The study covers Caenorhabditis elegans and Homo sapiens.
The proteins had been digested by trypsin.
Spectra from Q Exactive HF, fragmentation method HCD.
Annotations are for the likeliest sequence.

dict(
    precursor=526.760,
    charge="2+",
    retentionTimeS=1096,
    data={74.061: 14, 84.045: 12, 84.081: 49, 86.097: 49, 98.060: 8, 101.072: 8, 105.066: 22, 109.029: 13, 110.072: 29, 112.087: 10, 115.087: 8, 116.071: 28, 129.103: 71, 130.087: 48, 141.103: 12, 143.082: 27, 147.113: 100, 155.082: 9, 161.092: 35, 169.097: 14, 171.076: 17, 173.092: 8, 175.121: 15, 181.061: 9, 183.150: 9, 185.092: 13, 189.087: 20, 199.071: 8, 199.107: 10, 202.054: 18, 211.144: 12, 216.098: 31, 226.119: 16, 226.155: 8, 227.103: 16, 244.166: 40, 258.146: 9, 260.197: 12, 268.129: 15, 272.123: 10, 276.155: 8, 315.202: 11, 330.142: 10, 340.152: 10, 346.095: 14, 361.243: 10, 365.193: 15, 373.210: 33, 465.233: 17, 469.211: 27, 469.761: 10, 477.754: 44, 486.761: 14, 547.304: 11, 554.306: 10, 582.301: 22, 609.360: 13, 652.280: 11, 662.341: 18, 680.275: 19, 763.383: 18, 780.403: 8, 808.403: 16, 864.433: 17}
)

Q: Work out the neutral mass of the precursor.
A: Computed: 1051.505 Da. Method: (m/z − 1.00728) × 2.

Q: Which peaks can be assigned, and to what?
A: 147.113: y1, 260.197: y2, 361.243: y3, 547.304: y5, 662.341: y6, 763.383: y7, 864.433: y8, 189.087: b2, 129.103: y1-18, 130.087: y1-17, 171.076: b2-18, 272.123: b3-18, 161.092: a2, 74.061: imm(T), 84.045: imm(E-18), 84.081: imm(K-17), 86.097: imm(L/I)

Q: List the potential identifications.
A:
  STTTDGETIK - 0.99

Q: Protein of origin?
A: N-alpha-acetyltransferase 40 (CELE_Y38A10A.7, Q95X11, Caenorhabditis elegans), residues 29 to 38.